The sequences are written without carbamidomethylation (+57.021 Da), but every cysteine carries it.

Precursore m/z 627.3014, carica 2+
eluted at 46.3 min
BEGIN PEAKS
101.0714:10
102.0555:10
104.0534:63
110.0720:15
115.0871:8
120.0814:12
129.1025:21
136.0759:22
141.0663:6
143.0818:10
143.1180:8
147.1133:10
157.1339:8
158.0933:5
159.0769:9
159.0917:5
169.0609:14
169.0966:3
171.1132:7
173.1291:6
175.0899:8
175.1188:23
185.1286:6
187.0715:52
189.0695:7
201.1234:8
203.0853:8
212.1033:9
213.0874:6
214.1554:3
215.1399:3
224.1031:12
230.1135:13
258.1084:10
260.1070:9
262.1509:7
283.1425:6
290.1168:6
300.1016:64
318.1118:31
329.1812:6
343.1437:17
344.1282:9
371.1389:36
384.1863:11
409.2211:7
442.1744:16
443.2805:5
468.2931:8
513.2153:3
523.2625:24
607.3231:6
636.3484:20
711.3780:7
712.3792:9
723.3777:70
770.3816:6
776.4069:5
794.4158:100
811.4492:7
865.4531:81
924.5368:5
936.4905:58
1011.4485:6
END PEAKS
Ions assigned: 175.1188 [y1+ +R] | 262.1509 [y2+ +S] | 409.2211 [y3+ +F] | 523.2625 [y4+ +N] | 636.3484 [y5+ +I] | 723.3777 [y6+ +S] | 794.4158 [y7+ +A] | 865.4531 [y8+ +A] | 936.4905 [y9+ +A] | 187.0715 [b2+ +EG] | 318.1118 [b3+ +M] | 158.0933 [y1-NH3+] | 776.4069 [y7-H2O+] | 169.0609 [b2-H2O+] | 300.1016 [b3-H2O+] | 371.1389 [b4-H2O+] | 442.1744 [b5-H2O+] | 513.2153 [b6-H2O+] | 102.0555 [a1+] | 159.0769 [a2+] | 290.1168 [a3+] | 115.0871 [internal-AA-CO] | 143.0818 [internal-AA] | 173.1291 [internal-SI-CO] | 175.0899 [internal-MA-CO] | 189.0695 [internal-GM] | 201.1234 [internal-SI] | 203.0853 [internal-MA] | 212.1033 [internal-AAS-H2O] | 230.1135 [internal-AAS] | 260.1070 [internal-GMA] | 104.0534 [immonium M] | 120.0814 [immonium F]
Ranking:
1) EGMAAASINFSR, very strong, 99%
Chemical formula: C52H84N16O18S | Bond coverage: 10 of 11 | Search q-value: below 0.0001 | From protein: Tol-Pal system protein TolB (tolB, Q1D0D0) | Protein's organism: Myxococcus xanthus | Precursor neutral mass: 1252.588 Da | Stretches of unproven order: E1-G2

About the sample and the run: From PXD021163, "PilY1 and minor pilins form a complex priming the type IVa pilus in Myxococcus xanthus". Sample organism: Myxococcus xanthus DK 1622. Experimental condition: strain: DK1622 derivative. The proteins were cleaved with trypsin. Instrument = Q Exactive.